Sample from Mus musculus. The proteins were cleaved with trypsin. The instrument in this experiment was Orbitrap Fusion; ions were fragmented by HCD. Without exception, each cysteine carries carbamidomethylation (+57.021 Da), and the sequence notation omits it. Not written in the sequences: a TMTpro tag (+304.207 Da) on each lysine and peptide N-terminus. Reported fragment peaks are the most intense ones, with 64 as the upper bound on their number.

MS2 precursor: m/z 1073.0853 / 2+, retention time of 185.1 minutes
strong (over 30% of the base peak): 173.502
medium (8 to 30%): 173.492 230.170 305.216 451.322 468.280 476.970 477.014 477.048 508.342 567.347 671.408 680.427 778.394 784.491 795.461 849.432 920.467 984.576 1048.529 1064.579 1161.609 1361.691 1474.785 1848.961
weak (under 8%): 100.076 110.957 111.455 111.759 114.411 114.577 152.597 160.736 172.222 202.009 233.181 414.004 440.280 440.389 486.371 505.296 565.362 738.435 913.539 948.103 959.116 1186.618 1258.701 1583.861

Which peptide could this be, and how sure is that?
AEGSEAAQLAEIYGK
Assignment confidence: confident, 99%
Close rivals: none close

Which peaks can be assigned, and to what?
305.216 (tag ion), 451.322 (y1), 505.296 (b2), 508.342 (y2), 671.408 (y3), 778.394 (b5), 784.491 (y4), 849.432 (b6), 913.539 (y5), 920.467 (b7), 984.576 (y6), 1048.529 (b8), 1064.579 (parent-NH3²⁺), 1161.609 (b9), 1361.691 (b11), 1474.785 (b12), 1583.861 (y12)

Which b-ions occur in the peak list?
b2, b5, b6, b7, b8, b9, b11 and b12.

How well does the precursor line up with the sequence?
The theoretical value, m/z 1073.0878, yields a relative error of -2.3 ppm.

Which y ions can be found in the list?
y1, y2, y3, y4, y5, y6 and y12.